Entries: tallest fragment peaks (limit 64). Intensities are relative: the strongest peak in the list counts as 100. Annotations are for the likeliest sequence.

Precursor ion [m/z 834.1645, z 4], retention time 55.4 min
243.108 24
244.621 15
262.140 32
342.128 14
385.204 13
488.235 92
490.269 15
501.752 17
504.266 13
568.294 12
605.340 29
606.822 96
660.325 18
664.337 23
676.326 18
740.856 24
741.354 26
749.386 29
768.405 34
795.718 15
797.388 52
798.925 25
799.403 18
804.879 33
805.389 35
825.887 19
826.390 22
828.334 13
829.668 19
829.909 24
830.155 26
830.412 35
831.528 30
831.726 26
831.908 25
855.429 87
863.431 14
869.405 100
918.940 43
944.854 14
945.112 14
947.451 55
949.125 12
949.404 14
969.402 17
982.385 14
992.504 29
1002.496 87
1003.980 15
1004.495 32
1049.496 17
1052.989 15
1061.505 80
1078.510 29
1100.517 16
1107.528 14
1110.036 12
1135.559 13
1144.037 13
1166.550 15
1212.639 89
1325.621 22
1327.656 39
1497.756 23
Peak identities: [(605.340, "y5"), (768.405, "y6"), (855.429, "y7"), (1002.496, "y8"), (501.752, "y8²⁺"), (1212.639, "y10"), (606.822, "y10²⁺"), (1327.656, "y11"), (664.337, "y11²⁺"), (1497.756, "y13"), (749.386, "y13²⁺"), (798.925, "y14²⁺"), (863.431, "y15²⁺"), (660.325, "b6"), (797.388, "b7"), (504.266, "b9²⁺"), (568.294, "b10²⁺"), (676.326, "b12²⁺"), (740.856, "b13²⁺"), (804.879, "b14²⁺"), (869.405, "b15²⁺"), (918.940, "b16²⁺"), (947.451, "b17²⁺"), (1003.980, "b18²⁺"), (1061.505, "b19²⁺"), (1110.036, "b20²⁺"), (1052.989, "b19-NH3²⁺"), (829.668, "prec-H2O⁴⁺"), (829.909, "prec-NH3⁴⁺"), (385.204, "int VGID"), (741.354, "b13²⁺ isotope"), (830.155, "prec-NH3⁴⁺ isotope"), (830.412, "prec-NH3⁴⁺ 2nd isotope")]
Plausible peptides:
1) SVSETRHPLQSEEQEVGIDPLFSYSNKTR (prob. 99%)
Modified residues: none
Chemical formula: C143H225N41O51
Precursor mass error: +0.5 ppm
Matched intensity: 64%
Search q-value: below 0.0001

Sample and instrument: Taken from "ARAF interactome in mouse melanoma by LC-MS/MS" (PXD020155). Sample from Mus musculus. The sample: strain: NRAS-mutated mouse melanoma cells; material: cultured melanoma cells; medium: HAM F-12 with 10% fetal bovine serum; extract: anti-ARAF immunoprecipitation, on-bead tryptic digest. The protease used was trypsin. Measured on Q Exactive HF-X (HCD).